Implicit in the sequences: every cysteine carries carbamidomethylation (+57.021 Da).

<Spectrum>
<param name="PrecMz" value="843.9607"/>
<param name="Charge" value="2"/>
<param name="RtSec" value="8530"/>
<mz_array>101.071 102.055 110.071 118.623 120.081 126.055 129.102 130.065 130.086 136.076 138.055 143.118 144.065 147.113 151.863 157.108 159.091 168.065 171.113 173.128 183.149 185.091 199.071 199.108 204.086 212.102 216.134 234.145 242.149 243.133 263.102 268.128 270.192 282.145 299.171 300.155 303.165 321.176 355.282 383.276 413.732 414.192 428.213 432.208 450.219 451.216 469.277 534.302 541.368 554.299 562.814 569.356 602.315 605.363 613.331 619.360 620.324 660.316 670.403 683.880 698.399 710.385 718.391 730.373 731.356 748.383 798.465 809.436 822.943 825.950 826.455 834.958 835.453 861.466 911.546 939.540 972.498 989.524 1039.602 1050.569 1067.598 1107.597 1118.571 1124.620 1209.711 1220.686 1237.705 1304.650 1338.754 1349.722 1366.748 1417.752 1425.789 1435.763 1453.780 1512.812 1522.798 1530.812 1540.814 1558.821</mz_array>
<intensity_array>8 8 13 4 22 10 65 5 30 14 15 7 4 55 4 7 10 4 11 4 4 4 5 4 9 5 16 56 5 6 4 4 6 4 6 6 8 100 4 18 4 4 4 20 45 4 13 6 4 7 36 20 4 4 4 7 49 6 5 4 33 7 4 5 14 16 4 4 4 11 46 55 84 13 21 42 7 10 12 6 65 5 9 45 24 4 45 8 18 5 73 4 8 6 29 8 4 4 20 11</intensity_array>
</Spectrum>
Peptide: RLLWEQLQGLESSK [99%]
Molecular formula: C75H123N21O23; Error: -1.9 ppm; Cleavages seen: 13 of 13; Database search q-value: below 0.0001; Precursor neutral mass: 1685.907 Da; Residues whose order the peaks leave open: none
Peak labels:
- 147.11: y1
- 234.15: y2
- 321.18: y3
- 450.22: y4
- 620.32: y6
- 748.38: y7
- 861.47: y8
- 989.52: y9
- 1118.57: y10
- 1304.65: y11
- 1530.81: y13
- 270.19: b2
- 383.28: b3
- 569.36: b4
- 698.40: b5
- 826.46: b6
- 939.54: b7
- 1067.60: b8
- 534.30: b8++
- 1124.62: b9
- 562.81: b9++
- 1237.71: b10
- 619.36: b10++
- 1366.75: b11
- 683.88: b11++
- 1453.78: b12
- 1540.81: b13
- 129.10: y1-H2O
- 130.09: y1-NH3
- 216.13: y2-H2O
- 303.17: y3-H2O
- 432.21: y4-H2O
- 602.32: y6-H2O
- 730.37: y7-H2O
- 731.36: y7-NH3
- 972.50: y9-NH3
- 1512.81: y13-H2O
- 809.44: b6-NH3
- 1050.57: b8-NH3
- 1107.60: b9-NH3
- 554.30: b9-NH3++
- 1220.69: b10-NH3
- 1349.72: b11-NH3
- 1435.76: b12-H2O
- 718.39: b12-H2O++
- 1522.80: b13-H2O
- 355.28: a3
- 670.40: a5
- 798.47: a6
- 911.55: a7
- 1039.60: a8
- 1209.71: a10
- 1338.75: a11
- 1425.79: a12
- 834.96: p-H2O++
- 835.45: p-NH3++
- 143.12: internal GL-CO
- 171.11: internal GL
- 242.15: internal QL
- 243.13: internal LE
- 282.15: internal GLE-H2O
- 299.17: internal LQG
- 300.16: internal GLE
- 428.21: internal QGLE
- 101.07: imm(Q)
- 102.06: imm(E)
- 159.09: imm(W)

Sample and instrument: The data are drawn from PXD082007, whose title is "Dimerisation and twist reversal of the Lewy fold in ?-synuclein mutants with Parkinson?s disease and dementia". The biological source of the sample is Homo sapiens. Recorded for this sample: material: brain; extract: sarkosyl-insoluble fraction; clinical group: Parkinson's disease; method: label-free LC-MS/MS, Q Exactive Plus. Digestion: trypsin. These are HCD spectra.